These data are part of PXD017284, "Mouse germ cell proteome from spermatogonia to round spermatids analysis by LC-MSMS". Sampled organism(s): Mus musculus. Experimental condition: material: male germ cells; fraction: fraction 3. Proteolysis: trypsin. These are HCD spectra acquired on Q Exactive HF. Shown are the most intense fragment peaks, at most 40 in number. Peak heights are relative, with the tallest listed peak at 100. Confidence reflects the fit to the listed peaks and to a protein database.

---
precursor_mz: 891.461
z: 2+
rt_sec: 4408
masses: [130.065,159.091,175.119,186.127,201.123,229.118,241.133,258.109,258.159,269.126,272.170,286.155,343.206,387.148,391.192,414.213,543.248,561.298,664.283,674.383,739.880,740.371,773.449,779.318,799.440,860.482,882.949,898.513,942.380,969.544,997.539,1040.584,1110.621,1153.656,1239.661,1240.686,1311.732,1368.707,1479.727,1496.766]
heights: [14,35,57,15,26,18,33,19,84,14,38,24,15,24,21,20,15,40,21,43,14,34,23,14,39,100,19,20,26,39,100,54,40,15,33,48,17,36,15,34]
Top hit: WVQEELHSVLGLSER
Assignment confidence: 0.99
Mods: none
Formula: C79H124N22O25
Calculated mass: 1780.9108 Da
Explained intensity: 66%
Backbone bonds with an ion: 12 of 14
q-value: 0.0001
Measured neutral mass: 1780.907 Da
Peak identities:
- 997.539: y9
- 860.482: y8
- 258.159: a2
- 175.119: y1
- 674.383: y6
- 1110.621: y10
- 561.298: y5
- 1368.707: y12
- 159.091: Imm-W
- 740.371: y13-17(2+)
- 1496.766: y13
- 1239.661: y11
- 201.123: internal LS
- 387.148: internal QEE
- 286.155: b2
- 773.449: y7
- 391.192: y3
- 414.213: b3
- 258.109: internal QE
- 882.949: precursor-17(2+)
- 543.248: b4
- 1479.727: y13-17
- 739.880: b13(2+)